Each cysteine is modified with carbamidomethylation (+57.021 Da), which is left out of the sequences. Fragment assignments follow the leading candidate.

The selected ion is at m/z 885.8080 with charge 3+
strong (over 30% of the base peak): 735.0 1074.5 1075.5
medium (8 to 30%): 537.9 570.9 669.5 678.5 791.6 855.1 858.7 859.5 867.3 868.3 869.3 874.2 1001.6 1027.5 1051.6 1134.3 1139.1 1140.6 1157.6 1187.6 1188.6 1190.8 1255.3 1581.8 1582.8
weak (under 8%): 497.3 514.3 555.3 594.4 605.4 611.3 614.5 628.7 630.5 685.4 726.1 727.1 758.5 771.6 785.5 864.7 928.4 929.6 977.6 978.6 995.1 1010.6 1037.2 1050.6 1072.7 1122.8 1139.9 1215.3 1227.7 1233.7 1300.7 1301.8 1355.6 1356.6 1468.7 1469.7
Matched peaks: 1074.5 = y9 | 735.0 = b14++ | 1075.5 = y9 isotope | 537.9 = y9++ | 791.6 = b15++ | 1187.6 = y10 | 1581.8 = b15 | 1190.8 = b22++ | 1140.6 = b11 | 570.9 = b11++ | 1027.5 = b10 | 678.5 = b13++ | 1255.3 = b23++ | 1134.3 = b21++ | 669.5 = b13-H2O++ | 1582.8 = b15 isotope | 1188.6 = y10 isotope | 864.7 = y15++ | 928.4 = b9 | 614.5 = b12++ | 929.6 = b9 isotope | 1468.7 = b14 | 605.4 = b12-H2O++ | 1355.6 = b13 | 497.3 = b5 | 977.6 = y8 | 1227.7 = b12 | 758.5 = y13++ | 1469.7 = b14 isotope | 611.3 = b6 | 1356.6 = b13 isotope | 630.5 = y5 | 1300.7 = y11 | 1301.8 = y11 isotope
Possible identities:
* VLQGVNGEMVLSQLLPM[Oxidation]AEQLLEK (99%)
Mods: oxidation on M17 | Molecular formula: C116H199N29O37S2 | Error: -0.1 ppm | Cleavages seen: 14 of 23 | Protein match: HEAT repeat-containing protein 1 (HEATR1, Q9H583) | Protein positions: 1021-1044 | Species: Homo sapiens | Measured neutral mass: 2654.402 Da | Order not shown by the fragments: V1-V5, G7-M9, M17-E19, Q20-L21

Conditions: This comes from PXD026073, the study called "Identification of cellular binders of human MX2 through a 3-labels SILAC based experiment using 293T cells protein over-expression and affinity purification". The origin of the sample is Homo sapiens. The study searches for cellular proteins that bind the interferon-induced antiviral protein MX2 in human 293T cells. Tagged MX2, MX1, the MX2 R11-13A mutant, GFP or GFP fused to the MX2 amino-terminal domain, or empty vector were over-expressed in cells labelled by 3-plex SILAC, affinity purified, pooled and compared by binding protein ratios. Sample conditions: strain: 293T; material: cell lysate; extract: streptavidin affinity purification. The digesting enzyme was trypsin. The mass spectrometer was LTQ Orbitrap Velos. The fragment scans are low resolution (about ±0.5 m/z).